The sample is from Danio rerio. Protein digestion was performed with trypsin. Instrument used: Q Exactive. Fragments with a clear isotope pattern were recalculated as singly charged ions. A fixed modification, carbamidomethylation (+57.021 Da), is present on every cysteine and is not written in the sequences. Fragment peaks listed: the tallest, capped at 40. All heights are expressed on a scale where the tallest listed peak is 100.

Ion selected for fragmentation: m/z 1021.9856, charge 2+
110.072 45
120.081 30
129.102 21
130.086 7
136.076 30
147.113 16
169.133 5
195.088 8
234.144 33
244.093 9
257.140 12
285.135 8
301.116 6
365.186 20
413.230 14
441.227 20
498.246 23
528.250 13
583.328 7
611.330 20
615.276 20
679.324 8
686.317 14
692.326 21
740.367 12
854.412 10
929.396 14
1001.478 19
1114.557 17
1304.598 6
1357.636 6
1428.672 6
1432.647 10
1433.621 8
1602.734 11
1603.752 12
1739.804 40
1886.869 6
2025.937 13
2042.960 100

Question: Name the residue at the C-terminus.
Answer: Lysine [K].

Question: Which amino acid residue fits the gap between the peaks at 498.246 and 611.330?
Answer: The gap equals 113.084 and corresponds to leucine or isoleucine (L/I), which has a residue mass of 113.084.

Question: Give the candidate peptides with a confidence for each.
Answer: GVFHGIENFINEASYMSK - 99%

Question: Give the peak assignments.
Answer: {"110.072": "immonium H", "120.081": "immonium F", "129.102": "a2", "130.086": "y1-NH3", "136.076": "immonium Y", "147.113": "y1", "195.088": "int HG", "234.144": "y2", "244.093": "int EN", "257.140": "int FH-CO", "285.135": "int FH", "365.186": "y3", "413.230": "a4", "441.227": "b4", "498.246": "b5", "528.250": "y4", "611.330": "b6", "615.276": "y5", "679.324": "b12²⁺", "686.317": "y6", "740.367": "b7", "854.412": "b8", "929.396": "y8", "1001.478": "b9", "1114.557": "b10", "1357.636": "b12", "1428.672": "b13", "1432.647": "y12", "1602.734": "y14", "1739.804": "y15", "1886.869": "y16", "2042.960": "precursor"}

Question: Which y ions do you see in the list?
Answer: y1, y2, y3, y4, y5, y6, y8, y12, y14, y15 and y16.

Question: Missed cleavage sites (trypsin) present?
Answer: No missed sites.

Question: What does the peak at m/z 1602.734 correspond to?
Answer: That's y14 at m/z 1602.734, in other words the last 14 residues (GIENFINEASYMSK), charge 1+.

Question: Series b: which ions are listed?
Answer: b4, b5, b6, b7, b8, b9, b10, b12 and b13.